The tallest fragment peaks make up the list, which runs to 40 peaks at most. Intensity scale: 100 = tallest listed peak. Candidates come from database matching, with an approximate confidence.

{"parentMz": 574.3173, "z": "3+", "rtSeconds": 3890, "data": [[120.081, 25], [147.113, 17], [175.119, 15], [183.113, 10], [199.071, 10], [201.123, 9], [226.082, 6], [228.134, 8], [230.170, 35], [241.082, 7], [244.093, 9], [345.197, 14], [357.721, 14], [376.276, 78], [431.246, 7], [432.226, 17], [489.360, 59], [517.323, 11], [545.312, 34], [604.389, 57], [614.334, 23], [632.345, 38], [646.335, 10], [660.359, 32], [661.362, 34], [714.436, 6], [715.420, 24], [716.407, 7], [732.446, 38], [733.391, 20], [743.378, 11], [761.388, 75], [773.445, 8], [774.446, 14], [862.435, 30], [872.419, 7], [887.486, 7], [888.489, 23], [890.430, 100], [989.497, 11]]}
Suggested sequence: (+229.16)-DSLSEEVQDLK(+229.16)
P(correct): 0.99
Mods: a TMT 6/10/11-plex tag on the N-terminus and a TMT 6/10/11-plex tag on K11
Calculated monoisotopic mass: 1719.9296 Da
Error: +0.2 ppm
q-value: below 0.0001
Protein match: Golgin subfamily B member 1 (GOLGB1, Q14789)
Position in protein: 1750-1760
Species: Homo sapiens
Measured neutral mass: 1719.930 Da
Peak identities:
- b6, 890.430
- y1, 376.276
- b5, 761.388
- y2, 489.360
- y3, 604.389
- y4, 732.446
- b4, 632.345
- cleaved tag, 230.170
- b3, 545.312
- a6, 862.435
- y4-NH3, 715.420
- b4-H2O, 614.334
- a5, 733.391
- b2, 432.226
- y4-H2O 2+, 357.721
- b1, 345.197
- a3, 517.323
- b7, 989.497
- b5-H2O, 743.378
- SL-H2O internal, 183.113
- SL internal, 201.123
- QD internal, 244.093
- VQ internal, 228.134
- b6-H2O, 872.419
- y4-H2O, 714.436

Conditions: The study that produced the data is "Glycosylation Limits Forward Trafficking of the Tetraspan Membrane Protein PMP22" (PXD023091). The sample derives from Homo sapiens. Sample details: strain: HEK293; material: cell lysate; treatment: anti-myc co-immunoprecipitation (PMP22 bait); extract: anti-myc immunoprecipitate; method: TMT 6-plex, MudPIT LC-MS/MS. Proteolytic enzyme: trypsin. Fragmented by HCD.